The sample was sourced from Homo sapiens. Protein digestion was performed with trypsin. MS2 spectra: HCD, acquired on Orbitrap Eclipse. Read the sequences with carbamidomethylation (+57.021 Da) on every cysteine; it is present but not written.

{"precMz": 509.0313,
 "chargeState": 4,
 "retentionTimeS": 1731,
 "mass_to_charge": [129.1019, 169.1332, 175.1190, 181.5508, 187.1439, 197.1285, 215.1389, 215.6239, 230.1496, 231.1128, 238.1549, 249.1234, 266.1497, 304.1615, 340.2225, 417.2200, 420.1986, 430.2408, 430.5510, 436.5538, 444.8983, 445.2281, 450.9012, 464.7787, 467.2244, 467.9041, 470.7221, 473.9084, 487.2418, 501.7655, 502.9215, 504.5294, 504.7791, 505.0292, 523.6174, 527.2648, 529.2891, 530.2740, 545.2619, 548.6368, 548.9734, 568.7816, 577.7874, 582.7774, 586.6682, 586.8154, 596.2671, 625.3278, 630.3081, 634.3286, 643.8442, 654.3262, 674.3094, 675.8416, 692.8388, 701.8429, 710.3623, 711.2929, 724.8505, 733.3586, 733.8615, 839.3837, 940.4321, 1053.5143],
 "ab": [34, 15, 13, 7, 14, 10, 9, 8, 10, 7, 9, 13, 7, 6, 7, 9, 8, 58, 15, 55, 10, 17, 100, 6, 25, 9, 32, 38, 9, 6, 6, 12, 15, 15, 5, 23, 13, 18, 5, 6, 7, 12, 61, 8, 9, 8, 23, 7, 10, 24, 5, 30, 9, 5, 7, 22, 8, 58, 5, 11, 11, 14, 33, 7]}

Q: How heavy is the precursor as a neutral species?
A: Computed: 2032.096 Da. Method: (m/z − 1.00728) × 4.

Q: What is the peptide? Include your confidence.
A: EFLKTKNLGLSKEDPASR 0.99

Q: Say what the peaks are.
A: y1 175.1190 | y4^2+ 215.6239 | a2 249.1234 | y4 430.2408 | y8^2+ 445.2281 | y9^2+ 501.7655 | precursor-H2O^4+ 504.5294 | precursor-NH3^4+ 504.7791 | precursor-NH3^4+ 13C 505.0292 | y5-H2O 527.2648 | y10^2+ 530.2740 | y5 545.2619 | y15^3+ 548.6368 | y15^3+ 13C 548.9734 | y11^2+ 586.8154 | y12^2+ 643.8442 | y6 674.3094